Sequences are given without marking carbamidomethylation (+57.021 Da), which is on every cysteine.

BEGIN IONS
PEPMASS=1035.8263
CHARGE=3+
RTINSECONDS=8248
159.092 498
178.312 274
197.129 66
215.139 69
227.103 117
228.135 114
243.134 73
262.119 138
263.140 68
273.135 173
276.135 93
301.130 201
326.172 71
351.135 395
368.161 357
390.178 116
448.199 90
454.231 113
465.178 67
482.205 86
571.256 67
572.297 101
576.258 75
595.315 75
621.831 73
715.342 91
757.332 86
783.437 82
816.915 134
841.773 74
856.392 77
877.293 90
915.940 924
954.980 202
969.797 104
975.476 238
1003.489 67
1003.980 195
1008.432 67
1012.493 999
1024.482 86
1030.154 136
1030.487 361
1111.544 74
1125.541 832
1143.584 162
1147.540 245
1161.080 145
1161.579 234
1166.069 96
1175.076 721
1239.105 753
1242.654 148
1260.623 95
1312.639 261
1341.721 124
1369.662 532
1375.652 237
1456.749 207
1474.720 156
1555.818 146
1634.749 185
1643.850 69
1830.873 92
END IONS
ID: ISRTPEVTCVVVDVSHEDPEVQFNWY
P(correct): 0.99
Also possible: none in contention
Mods: only the fixed ones
Molecular formula: C138H205N35O45S
Theoretical neutral mass: 3104.4550 Da
Precursor error: +0.7 ppm
Share of listed intensity explained: 67%
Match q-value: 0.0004
Taxon: Homo sapiens
Order taken from the database: I1-V7, T8-V10, S15-E17, P19-E20, W25-Y26
Peak annotations: 159.092 Imm-W; 227.103 internal PE; 228.135 internal VQ; 262.119 internal FN; 273.135 internal NW-CO; 276.135 internal QF; 301.130 internal NW; 326.172 internal PEV; 368.161 y2; 390.178 internal QFN; 448.199 internal FNW; 454.231 internal PEVQ; 465.178 y3-NH3; 482.205 y3; 572.297 b10(2+); 576.258 internal QFNW; 621.831 b11(2+); 715.342 internal PEVQFN; 757.332 y5; 783.437 b7; 856.392 y6; 954.980 b17(2+); 1003.489 b18-H2O(2+); 1003.980 b18-NH3(2+); 1012.493 b18(2+); 1030.154 parent-NH3(3+); 1030.487 parent-NH3(3+) iso1; 1125.541 b20(2+); 1143.584 b10; 1166.069 b21-H2O(2+); 1175.076 b21(2+); 1239.105 b22(2+); 1242.654 b11; 1312.639 b23(2+); 1341.721 b12; 1369.662 b24(2+); 1456.749 b13; 1555.818 b14

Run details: The sample was obtained from Homo sapiens. The peptides result from digestion with chymotrypsin. These are HCD spectra.